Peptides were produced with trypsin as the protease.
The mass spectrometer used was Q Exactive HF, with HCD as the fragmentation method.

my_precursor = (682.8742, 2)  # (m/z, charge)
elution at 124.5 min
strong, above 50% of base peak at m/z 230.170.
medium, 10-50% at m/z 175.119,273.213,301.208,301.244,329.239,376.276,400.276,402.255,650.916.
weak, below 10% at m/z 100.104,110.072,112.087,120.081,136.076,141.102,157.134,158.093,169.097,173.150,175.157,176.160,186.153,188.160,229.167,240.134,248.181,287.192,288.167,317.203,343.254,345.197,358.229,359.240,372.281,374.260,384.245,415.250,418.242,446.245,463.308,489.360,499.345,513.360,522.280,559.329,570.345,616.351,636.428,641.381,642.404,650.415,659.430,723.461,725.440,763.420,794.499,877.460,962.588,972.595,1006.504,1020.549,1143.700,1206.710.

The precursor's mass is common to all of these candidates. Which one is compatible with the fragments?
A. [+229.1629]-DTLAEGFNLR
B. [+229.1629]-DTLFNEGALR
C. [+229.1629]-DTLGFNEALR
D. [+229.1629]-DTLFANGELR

The answer is [+229.1629]-DTLGFNEALR, option C. Matches (b and y ions) = 5 for A, 7 for B, 10 for C and 5 for D.

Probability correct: 0.99
Peak identities: 175.12: y1, 359.24: y3, 1020.55: y9, 345.20: b1, 446.25: b2, 559.33: b3, 616.35: b4, 763.42: b5, 877.46: b6, 1006.50: b7, 158.09: y1-17, 317.20: a1, 112.09: immonium R-17, 120.08: immonium F, 230.17: whole tag